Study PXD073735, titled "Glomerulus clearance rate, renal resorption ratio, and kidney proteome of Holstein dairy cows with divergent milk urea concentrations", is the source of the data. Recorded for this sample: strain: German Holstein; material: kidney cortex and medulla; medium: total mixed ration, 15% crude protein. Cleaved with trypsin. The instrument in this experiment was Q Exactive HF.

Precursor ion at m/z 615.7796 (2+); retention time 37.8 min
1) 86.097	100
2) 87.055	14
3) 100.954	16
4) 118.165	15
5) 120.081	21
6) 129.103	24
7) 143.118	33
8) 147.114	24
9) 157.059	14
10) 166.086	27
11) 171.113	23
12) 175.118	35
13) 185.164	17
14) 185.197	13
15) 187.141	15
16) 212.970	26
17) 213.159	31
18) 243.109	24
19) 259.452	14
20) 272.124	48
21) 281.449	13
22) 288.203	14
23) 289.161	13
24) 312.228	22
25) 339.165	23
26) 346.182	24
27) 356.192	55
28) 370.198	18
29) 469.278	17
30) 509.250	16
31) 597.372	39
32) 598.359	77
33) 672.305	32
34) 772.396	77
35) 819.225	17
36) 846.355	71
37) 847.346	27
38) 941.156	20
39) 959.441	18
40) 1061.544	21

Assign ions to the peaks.
86.097 is imm L/I, 87.055 is imm N, 175.118 is y1, 272.124 is b3, 289.161 is y2, 346.182 is y3, 509.250 is y4, 672.305 is y5, 846.355 is y6, 959.441 is y7

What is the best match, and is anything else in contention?
1. GDVIC(+71.04)YYGNR, probability 99%

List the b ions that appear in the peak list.
b3.

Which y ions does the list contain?
y1, y2, y3, y4, y5, y6 and y7.

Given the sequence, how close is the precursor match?
-4.3 ppm, based on a calculated m/z of 615.7822.